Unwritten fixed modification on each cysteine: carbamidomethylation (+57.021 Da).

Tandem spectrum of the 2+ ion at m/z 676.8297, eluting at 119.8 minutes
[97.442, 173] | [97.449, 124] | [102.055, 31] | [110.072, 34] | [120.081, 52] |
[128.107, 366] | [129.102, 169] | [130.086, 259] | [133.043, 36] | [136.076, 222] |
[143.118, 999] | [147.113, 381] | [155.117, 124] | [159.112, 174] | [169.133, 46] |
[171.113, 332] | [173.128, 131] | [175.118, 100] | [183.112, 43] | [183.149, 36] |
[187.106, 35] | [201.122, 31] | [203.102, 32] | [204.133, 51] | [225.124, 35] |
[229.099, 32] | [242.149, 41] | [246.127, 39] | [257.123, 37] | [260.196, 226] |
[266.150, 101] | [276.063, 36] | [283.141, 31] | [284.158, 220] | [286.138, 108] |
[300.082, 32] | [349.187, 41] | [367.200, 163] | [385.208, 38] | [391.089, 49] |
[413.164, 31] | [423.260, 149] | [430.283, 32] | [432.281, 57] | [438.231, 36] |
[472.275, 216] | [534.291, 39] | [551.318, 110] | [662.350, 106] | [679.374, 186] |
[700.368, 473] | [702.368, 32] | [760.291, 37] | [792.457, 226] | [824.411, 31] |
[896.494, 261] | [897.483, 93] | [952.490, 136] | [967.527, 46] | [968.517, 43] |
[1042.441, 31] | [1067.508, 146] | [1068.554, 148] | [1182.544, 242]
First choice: GLDDCLQQYIK
Estimated confidence: 99%
Alternatives: none close
Modifications: only the fixed ones | Precursor mass error: +0.5 ppm | Intensity explained: 52% | From protein: Connector enhancer of kinase suppressor of ras 2 (Cnksr2, Q80YA9) | Position in protein: 22-32 | Order not fixed by the main ion series: G1-L2
Fragment annotation: 129.102 y1-H2O, 130.086 y1-NH3, 133.043 imm(C(cam)), 136.076 imm(Y), 143.118 a2, 147.113 y1, 171.113 b2, 242.149 internal-LQ, 257.123 internal-QQ, 260.196 y2, 276.063 internal-DC, 286.138 b3, 391.089 internal-DDC, 423.260 y3, 534.291 y4-NH3, 551.318 y4, 662.350 y5-NH3, 679.374 y5, 792.457 y6, 952.490 y7, 1067.508 y8, 1182.544 y9

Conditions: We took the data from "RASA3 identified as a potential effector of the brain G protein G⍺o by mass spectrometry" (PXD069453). The sample analysed here came from Mus musculus. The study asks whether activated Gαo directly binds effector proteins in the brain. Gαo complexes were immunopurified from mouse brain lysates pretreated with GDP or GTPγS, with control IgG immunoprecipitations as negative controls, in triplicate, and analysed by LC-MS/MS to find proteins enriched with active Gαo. Sample details: material: whole brain lysate immunoprecipitate; treatment: control IgG IP; extract: gel plug in-gel tryptic digest. The proteins underwent trypsin digestion. Mass spectrometer Q Exactive Plus, fragmentation HCD.